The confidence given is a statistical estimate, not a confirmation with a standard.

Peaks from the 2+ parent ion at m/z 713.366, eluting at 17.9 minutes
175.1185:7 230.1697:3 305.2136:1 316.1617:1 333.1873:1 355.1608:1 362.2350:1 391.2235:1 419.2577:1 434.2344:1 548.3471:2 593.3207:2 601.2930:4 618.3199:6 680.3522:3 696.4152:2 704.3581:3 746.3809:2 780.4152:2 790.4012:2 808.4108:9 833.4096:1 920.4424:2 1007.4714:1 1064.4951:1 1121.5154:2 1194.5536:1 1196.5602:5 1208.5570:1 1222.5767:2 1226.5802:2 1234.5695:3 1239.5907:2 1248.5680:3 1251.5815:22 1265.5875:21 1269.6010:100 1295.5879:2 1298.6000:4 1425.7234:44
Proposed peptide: [TMTpro]-GGSSSQPSTSAR
Probability: 99%
Other contenders: none close
PTMs: a TMTpro tag on the N-terminus; Monoisotopic mass: 1424.7180 Da; Share of listed intensity explained: 35%; Cleavages seen: 9 of 11; From protein: E3 ubiquitin-protein ligase UHRF2 (Uhrf2, Q7TMI3); Taxon: Mus musculus; Neutral mass: 1424.717 Da
Ions assigned: 175.1185 [y1] | 305.2136 [cleaved tag] | 316.1617 [y3-NH3] | 333.1873 [y3] | 362.2350 [b1] | 419.2577 [b2] | 434.2344 [y4] | 593.3207 [b4] | 601.2930 [y6-NH3] | 618.3199 [y6] | 680.3522 [b5] | 704.3581 [precursor-H2O++] | 746.3809 [y7] | 780.4152 [a6] | 790.4012 [b6-H2O] | 808.4108 [b6] | 833.4096 [y8] | 920.4424 [y9] | 1007.4714 [y10] | 1064.4951 [y11] | 1425.7234 [precursor]

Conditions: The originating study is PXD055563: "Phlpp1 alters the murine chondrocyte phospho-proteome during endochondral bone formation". The sample under study is from Mus musculus. Conditions of this sample: material: chondrocytes; extract: total protein (unenriched); fraction: 04. Proteins were proteolysed with trypsin. Instrument | Orbitrap Fusion Lumos.